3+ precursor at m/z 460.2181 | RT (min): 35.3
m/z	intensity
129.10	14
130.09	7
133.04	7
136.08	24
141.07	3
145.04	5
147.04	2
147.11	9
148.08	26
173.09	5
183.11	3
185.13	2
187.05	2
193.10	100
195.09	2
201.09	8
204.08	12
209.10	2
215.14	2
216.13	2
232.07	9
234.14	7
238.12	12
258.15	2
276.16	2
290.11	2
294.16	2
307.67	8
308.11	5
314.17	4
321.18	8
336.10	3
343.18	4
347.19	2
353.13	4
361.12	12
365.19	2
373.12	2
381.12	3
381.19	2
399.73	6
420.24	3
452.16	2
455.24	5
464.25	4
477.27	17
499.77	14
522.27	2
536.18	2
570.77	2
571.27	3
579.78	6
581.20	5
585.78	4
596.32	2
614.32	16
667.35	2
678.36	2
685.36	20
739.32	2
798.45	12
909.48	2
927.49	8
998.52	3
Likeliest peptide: (cam)-YC(cam)AEIAHGVSSK [0.90]
Modified residues: carbamidomethylation on the N-terminus and carbamidomethylation on C2 | Formula: C58H91N17O20S | Bond coverage: 11 of 11 | From protein: 60S ribosomal protein L32 (LOC113505587, A0A7E5WVI9) | Position in protein: 94-105 | Order not fixed by the main ion series: none
What each peak is: y1 +K = 147.11 | y2 +S = 234.14 | y3 +S = 321.18 | y4 +V = 420.24 | y5 +G = 477.27 | y6 +H = 614.32 | y6 2+ = 307.67 | y7 +A = 685.36 | y7 2+ = 343.18 | y8 +I = 798.45 | y8 2+ = 399.73 | y9 +E = 927.49 | y9 2+ = 464.25 | y10 +A = 998.52 | y10 2+ = 499.77 | y11 2+ +C(cam) = 579.78 | b2 +(cam)-YC(cam) = 381.12 | b3 +A = 452.16 | b4 +E = 581.20 | y1-H2O = 129.10 | y1-NH3 = 130.09 | y2-H2O = 216.13 | y6-H2O = 596.32 | y7-H2O = 667.35 | y9-H2O = 909.48 | y9-H2O 2+ = 455.24 | y11-H2O 2+ = 570.77 | y11-NH3 2+ = 571.27 | a1 = 193.10 | a2 = 353.13 | internal-AE-CO = 173.09 | internal-IA = 185.13 | internal-HG = 195.09 | internal-AE = 201.09 | internal-C(cam)A-CO = 204.08 | internal-AH = 209.10 | internal-C(cam)A = 232.07 | internal-HGV = 294.16 | internal-AEI = 314.17 | internal-C(cam)AE = 361.12 | internal-AHGV = 365.19 | internal-HGVS = 381.19 | immonium C(cam) = 133.04 | immonium Y = 136.08

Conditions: Taxon: Trichoplusia ni. Protein cleavage by trypsin. Instrument = Orbitrap Exploris 480; fragmentation = HCD.